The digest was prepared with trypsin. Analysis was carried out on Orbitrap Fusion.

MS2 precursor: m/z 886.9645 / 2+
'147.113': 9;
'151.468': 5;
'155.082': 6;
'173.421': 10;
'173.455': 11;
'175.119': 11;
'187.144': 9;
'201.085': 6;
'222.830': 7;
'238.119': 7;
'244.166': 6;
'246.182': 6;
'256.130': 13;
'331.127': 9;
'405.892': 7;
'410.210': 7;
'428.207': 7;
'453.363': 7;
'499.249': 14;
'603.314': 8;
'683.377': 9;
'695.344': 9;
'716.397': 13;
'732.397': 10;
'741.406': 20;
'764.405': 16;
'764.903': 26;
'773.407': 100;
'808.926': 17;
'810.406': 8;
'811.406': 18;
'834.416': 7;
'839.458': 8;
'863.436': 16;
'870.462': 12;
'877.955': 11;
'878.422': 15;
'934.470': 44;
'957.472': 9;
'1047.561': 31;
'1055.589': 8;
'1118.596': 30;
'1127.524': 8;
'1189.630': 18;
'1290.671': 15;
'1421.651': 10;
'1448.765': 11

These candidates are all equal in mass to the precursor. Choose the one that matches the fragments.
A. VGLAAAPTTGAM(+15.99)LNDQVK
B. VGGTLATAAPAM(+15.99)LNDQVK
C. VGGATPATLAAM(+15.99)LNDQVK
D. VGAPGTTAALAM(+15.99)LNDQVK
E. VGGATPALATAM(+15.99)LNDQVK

D fits best. Looking at matched b and y ions, we get 8 for A, 8 for B, 10 for C, 14 for D and 9 for E.

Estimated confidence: near certain, 99%
Assigned peaks: 773.407 [y15^2] | 934.470 [y8] | 1047.561 [y9] | 1118.596 [y10] | 764.903 [y15-NH3^2] | 741.406 [y15-CH4SO^2] | 1189.630 [y11] | 808.926 [y16^2] | 764.405 [y15-H2O^2] | 863.436 [y7] | 1290.671 [y12] | 716.397 [y6] | 256.130 [internal PGT] | 877.955 [parent-H2O^2] | 1448.765 [y14] | 147.113 [y1] | 603.314 [y5] | 839.458 [b10] | 238.119 [internal PGT-H2O] | 155.082 [internal PG] | 246.182 [y2]